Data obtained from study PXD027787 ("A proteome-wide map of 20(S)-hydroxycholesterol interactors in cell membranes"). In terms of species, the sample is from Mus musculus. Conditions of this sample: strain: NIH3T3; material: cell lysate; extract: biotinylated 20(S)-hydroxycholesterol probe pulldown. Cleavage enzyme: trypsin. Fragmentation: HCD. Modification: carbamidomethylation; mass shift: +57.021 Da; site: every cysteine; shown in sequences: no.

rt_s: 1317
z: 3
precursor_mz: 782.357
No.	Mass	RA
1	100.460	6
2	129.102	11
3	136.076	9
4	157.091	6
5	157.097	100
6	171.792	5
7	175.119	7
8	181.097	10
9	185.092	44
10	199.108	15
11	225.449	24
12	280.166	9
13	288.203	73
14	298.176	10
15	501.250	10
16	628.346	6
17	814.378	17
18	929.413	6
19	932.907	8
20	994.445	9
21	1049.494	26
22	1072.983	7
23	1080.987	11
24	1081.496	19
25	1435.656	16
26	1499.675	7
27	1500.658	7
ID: SPPTVYNSPTDKEDYM[Oxidation]TDLR
Confidence in the match: 90%
Elemental formula: C100H153N25O38S; Calculated mass: 2344.0529 Da; Neutral mass: 2344.049 Da; Stretches of unproven order: S1-P2, P3-S8, P9-E13, Y15-D18
Annotated peaks: 175.119 y1; 288.203 y2; 814.378 y6; 929.413 y7; 1499.675 y12; 1080.987 y18(2+); 185.092 b2; 994.445 y8-64; 157.097 a2; 181.097 PT-18 internal; 199.108 PT internal; 280.166 PTV-18 internal; 298.176 PTV internal; 136.076 Imm-Y; 1081.496 y18(2+)+i